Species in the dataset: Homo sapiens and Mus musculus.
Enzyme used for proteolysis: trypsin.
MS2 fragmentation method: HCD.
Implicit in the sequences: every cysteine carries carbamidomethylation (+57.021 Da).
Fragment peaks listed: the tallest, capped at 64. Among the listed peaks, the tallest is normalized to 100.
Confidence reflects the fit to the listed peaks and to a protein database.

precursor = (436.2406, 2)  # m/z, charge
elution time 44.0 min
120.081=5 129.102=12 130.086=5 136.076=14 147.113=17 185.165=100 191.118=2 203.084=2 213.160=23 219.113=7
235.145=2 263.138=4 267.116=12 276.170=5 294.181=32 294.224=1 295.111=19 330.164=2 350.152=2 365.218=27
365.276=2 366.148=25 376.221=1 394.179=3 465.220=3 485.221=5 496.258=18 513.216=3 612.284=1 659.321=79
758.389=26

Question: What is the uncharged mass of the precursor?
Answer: It is 870.467 Da, since (m/z − 1.00728) × 2 gives that value.

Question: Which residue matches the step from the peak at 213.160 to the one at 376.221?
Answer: The gap comes to 163.061. The residue that fits is tyrosine (Y), residue mass 163.063.

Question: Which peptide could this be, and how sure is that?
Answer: LVYMAFK [0.99]

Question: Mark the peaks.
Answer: 120.081 = imm(F) | 129.102 = y1-H2O | 130.086 = y1-NH3 | 136.076 = imm(Y) | 147.113 = y1 | 185.165 = a2 | 191.118 = internal AF-CO | 203.084 = internal MA | 213.160 = b2 | 219.113 = internal AF | 235.145 = internal VY-CO | 263.138 = internal VY | 267.116 = internal YM-CO | 276.170 = y2-H2O | 294.181 = y2 | 295.111 = internal YM | 330.164 = y5²⁺ | 350.152 = internal MAF | 365.218 = y3 | 366.148 = internal YMA | 376.221 = b3 | 394.179 = internal VYM | 496.258 = y4 | 513.216 = internal YMAF | 659.321 = y5 | 758.389 = y6